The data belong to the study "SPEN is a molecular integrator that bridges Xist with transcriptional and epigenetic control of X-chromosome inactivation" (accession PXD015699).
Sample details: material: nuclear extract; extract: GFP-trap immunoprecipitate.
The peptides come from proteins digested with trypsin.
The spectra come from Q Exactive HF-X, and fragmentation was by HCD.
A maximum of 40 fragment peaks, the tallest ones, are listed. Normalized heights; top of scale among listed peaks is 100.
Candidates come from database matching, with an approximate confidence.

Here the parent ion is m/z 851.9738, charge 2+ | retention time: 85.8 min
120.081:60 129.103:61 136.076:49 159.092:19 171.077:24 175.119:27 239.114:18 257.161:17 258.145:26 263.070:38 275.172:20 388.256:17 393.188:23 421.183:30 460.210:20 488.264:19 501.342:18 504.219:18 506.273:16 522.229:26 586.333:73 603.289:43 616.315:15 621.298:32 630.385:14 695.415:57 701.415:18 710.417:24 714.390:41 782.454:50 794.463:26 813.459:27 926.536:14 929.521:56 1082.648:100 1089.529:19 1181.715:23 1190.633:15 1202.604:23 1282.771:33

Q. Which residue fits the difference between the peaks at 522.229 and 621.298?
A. The interval measures 99.069 and matches valine (V), residue mass 99.068.

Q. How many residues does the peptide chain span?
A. It contains 15 residues.

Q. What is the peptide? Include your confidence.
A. DPAHTVPELIELLQK
Reliability: 99%

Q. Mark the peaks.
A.
275.172 → y2
388.256 → y3
501.342 → y4
630.385 → y5
1082.648 → y9
1181.715 → y10
1282.771 → y11
710.417 → y12^2
794.463 → y14^2
421.183 → b4
522.229 → b5
621.298 → b6
1202.604 → b11
129.103 → y1-H2O
257.161 → y2-H2O
258.145 → y2-NH3
701.415 → y12-H2O^2
504.219 → b5-H2O
603.289 → b6-H2O
393.188 → a4
506.273 → int PAHTV

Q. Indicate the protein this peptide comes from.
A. Pumilio homolog 3 (Pum3, Q8BKS9), residues 449 to 463.

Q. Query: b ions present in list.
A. b4, b5, b6 and b11.

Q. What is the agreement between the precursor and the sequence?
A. From the calculated m/z, 851.9723, an error of +1.7 ppm follows.

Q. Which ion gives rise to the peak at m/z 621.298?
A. That's b6 at m/z 621.298, in other words the first 6 residues (DPAHTV), charge 1+.